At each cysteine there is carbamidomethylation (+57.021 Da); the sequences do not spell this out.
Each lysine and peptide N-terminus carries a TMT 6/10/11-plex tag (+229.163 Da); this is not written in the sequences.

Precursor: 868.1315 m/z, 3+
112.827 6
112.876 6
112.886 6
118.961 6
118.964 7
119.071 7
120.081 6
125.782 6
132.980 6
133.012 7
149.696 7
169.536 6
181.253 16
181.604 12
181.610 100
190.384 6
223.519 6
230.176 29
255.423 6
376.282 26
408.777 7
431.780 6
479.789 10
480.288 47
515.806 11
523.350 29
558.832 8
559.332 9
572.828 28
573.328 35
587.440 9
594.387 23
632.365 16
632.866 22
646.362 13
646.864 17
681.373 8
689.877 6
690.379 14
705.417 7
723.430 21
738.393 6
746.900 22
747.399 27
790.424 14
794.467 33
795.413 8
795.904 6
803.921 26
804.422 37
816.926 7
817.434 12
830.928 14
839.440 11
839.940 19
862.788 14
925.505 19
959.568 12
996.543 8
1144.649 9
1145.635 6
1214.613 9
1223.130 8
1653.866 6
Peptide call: KQEDANFSNNAMAEAFK
Match probability: 99%
PTMs: only the fixed ones
Elemental formula: C105[13C]12H183N26[15N]3O35S
Precursor error: +10.0 ppm
Share of listed intensity explained: 56%
Cleavages seen: 14 of 16
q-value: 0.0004
Source protein: Small ribosomal subunit protein bS1 (rpsA, P0AG69)
Location: 536-552
Observed mass: 2601.373 Da
Ion assignments: {"120.081": "imm(F)", "376.282": "y1", "480.288": "b4++", "515.806": "b5++", "523.350": "y2", "572.828": "b6++", "573.328": "b6++ 13C", "587.440": "b1", "594.387": "y3", "646.362": "b7++", "646.864": "b7++ 13C", "681.373": "b8-NH3++", "689.877": "b8++", "705.417": "y4-H2O", "723.430": "y4", "738.393": "b9-NH3++", "746.900": "b9++", "747.399": "b9++ 13C", "794.467": "y5", "795.413": "b10-NH3++", "803.921": "b10++", "804.422": "b10++ 13C", "830.928": "b11-NH3++", "839.440": "b11++", "839.940": "b11++ 13C", "925.505": "y6", "959.568": "b4", "996.543": "y7", "1144.649": "b6"}

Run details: The biological source of the sample is Escherichia coli. Recorded for this sample: strain: DH5-alpha; material: cell lysate digest; medium: LB broth. Peptides were generated by digestion with trypsin. The fragmentation method was HCD, and the measurements were made on Orbitrap Fusion.